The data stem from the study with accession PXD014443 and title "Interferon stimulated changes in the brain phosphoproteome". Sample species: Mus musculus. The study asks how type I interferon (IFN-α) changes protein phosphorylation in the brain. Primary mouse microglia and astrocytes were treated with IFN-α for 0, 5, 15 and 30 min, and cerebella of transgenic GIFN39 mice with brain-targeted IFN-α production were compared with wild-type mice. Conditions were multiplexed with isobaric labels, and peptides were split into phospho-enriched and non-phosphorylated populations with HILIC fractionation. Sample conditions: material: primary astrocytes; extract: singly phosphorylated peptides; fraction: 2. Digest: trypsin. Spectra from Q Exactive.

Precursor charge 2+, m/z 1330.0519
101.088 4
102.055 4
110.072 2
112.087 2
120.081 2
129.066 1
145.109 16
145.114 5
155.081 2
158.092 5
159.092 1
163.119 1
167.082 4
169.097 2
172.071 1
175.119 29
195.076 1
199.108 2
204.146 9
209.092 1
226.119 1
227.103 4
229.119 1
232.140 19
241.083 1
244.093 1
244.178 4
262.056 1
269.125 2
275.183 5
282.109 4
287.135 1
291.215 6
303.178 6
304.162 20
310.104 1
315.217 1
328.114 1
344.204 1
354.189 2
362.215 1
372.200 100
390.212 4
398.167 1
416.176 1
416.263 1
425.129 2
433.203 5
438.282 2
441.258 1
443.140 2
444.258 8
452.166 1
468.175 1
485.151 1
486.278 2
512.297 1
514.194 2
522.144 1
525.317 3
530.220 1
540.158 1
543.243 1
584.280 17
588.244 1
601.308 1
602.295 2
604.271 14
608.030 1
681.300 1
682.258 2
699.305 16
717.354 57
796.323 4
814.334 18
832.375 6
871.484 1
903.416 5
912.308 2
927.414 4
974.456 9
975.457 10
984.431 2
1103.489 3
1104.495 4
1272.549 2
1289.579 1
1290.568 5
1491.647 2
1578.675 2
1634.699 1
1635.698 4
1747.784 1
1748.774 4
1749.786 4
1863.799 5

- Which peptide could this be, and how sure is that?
  1. [iTRAQ4plex]-SAS[Phospho]PDDDLGSSNWEAADLGNEER | 0.99

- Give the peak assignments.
  175.12 y1 +R, 304.16 y2 +E, 433.20 y3 +E, 604.27 y5 +GN, 717.35 y6 +L, 832.38 y7 +D, 903.42 y8 +A, 974.46 y9 +A, 1103.49 y10 +E, 1289.58 y11 +W, 1634.70 y15, 1747.78 y16 +L, 232.14 b1 +[iTRAQ4plex]-S, 303.18 b2 +A, 682.26 b5 +S[Phospho]PD, 912.31 b7 +DD, 158.09 y1-NH3, 287.14 y2-NH3, 416.18 y3-NH3, 530.22 y4-NH3, 372.20 b3-H3PO4, 452.17 b3-H2O, 584.28 b5-H3PO4, 699.31 b6-H3PO4, 814.33 b7-H3PO4, 927.41 b8-H3PO4, 984.43 b9-H3PO4, 1272.55 b12-H3PO4, 204.15 a1, 275.18 a2, 172.07 GN internal, 229.12 DL internal, 244.09 NE internal, 328.11 PDD internal, 443.14 PDDD internal, 102.06 imm E, 112.09 imm R-NH3, 159.09 imm W, 145.11 cleaved tag, 975.46 y9 iso1, 1104.50 y10 iso1

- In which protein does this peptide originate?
  Small acidic protein (Smap, Q9R0P4), residues 15 to 37.